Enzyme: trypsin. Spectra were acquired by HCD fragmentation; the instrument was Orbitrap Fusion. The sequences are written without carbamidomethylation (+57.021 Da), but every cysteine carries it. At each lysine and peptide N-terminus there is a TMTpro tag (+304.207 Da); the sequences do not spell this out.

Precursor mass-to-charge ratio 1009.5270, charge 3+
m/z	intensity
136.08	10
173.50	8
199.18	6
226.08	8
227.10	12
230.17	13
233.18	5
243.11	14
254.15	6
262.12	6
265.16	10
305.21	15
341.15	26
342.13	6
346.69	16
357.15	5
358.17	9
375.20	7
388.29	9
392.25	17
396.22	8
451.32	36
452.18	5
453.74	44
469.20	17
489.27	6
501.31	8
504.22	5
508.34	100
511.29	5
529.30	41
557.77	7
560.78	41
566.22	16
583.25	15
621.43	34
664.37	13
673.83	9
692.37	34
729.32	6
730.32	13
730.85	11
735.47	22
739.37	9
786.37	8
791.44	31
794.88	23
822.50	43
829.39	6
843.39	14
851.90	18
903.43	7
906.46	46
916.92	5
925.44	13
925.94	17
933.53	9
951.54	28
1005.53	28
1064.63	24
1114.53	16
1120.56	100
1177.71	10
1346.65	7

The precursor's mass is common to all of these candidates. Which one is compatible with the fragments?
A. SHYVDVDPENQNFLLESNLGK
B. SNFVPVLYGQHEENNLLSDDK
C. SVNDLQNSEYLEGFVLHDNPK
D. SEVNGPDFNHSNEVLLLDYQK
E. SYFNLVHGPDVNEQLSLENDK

(A)
The number of matched b and y ions is 26 for A, 2 for B, 2 for C, 3 for D and 2 for E.

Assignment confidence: 99%
Peak labels: 451.32 = y1; 508.34 = y2; 621.43 = y3; 735.47 = y4; 822.50 = y5; 951.54 = y6; 1064.63 = y7; 1177.71 = y8; 392.25 = b1; 529.30 = b2; 265.16 = b2 2+; 692.37 = b3; 346.69 = b3 2+; 791.44 = b4; 396.22 = b4 2+; 906.46 = b5; 453.74 = b5 2+; 1005.53 = b6; 1120.56 = b7; 560.78 = b7 2+; 1346.65 = b9; 673.83 = b9 2+; 730.85 = b10 2+; 794.88 = b11 2+; 851.90 = b12 2+; 925.44 = b13 2+; 933.53 = y6-H2O; 511.29 = b2-H2O; 786.37 = b11-NH3 2+; 843.39 = b12-NH3 2+; 916.92 = b13-NH3 2+; 501.31 = a2; 664.37 = a3; 227.10 = internal-PE; 243.11 = internal-NQ; 262.12 = internal-NF; 341.15 = internal-PEN; 342.13 = internal-DPE; 357.15 = internal-NQN; 375.20 = internal-NFL; 469.20 = internal-PENQ; 504.22 = internal-NQNF; 583.25 = internal-PENQN; 730.32 = internal-PENQNF; 136.08 = immonium Y; 305.21 = tag ion; 925.94 = b13 2+ M+1